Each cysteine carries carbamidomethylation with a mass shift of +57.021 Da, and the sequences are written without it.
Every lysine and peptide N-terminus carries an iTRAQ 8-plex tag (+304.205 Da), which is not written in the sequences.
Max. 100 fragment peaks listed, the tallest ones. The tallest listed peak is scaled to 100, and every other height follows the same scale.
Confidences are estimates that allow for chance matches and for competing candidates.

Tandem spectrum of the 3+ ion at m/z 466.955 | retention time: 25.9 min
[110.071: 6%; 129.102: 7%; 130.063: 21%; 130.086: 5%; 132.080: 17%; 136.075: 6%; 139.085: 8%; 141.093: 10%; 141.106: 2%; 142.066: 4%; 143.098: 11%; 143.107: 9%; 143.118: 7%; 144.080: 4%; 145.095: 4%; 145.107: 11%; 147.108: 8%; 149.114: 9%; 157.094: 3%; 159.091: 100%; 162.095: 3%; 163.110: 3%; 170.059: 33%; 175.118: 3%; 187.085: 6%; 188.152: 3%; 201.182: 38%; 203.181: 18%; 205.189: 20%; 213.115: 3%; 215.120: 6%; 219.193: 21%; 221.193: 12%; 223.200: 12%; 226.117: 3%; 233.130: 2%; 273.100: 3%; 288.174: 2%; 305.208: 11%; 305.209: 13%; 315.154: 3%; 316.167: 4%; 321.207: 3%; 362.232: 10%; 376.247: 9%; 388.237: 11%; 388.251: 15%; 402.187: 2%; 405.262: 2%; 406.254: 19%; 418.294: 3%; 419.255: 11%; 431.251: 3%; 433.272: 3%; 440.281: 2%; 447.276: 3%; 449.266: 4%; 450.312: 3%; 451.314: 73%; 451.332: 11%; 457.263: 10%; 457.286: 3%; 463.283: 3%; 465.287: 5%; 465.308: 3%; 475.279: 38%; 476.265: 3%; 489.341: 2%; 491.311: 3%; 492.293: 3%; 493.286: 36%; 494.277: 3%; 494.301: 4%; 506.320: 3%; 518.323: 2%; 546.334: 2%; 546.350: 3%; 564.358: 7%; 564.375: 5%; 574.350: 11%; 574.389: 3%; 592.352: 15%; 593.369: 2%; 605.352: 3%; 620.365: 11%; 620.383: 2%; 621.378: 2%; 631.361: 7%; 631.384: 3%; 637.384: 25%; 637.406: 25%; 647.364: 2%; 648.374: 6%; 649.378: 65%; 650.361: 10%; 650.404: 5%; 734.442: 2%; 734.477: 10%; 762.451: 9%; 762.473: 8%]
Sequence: TSVGLWK 0.99
Modifications: only the fixed ones
Chemical formula: C51[13C]14H107N15[15N]2O16
Intensity explained: 43%
Cleavages seen: 6 of 6
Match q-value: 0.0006
Protein match: Epithelial membrane protein 1 (EMP1, A0ABI7ZCY9)
Measured neutral mass: 1397.843 Da
Order taken from the database: none
Peak annotations: y1 = 451.31; y2 = 637.41; b1 = 406.25; b2 = 493.29; b3 = 592.35; b4 = 649.38; b5 = 762.47; y2-NH3 = 620.37; b2-H2O = 475.28; b3-H2O = 574.35; b4-H2O = 631.36; a2 = 465.29; a3 = 564.36; a4 = 621.38; internal VG-CO = 129.10; internal VG = 157.09; immonium W = 159.09; whole tag = 305.21

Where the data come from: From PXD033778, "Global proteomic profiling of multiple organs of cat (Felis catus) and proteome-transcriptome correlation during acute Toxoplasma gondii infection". This one is from Felis catus. The sample: time: 7 days post-infection. Proteolysis: trypsin. Spectra were acquired on TripleTOF 5600.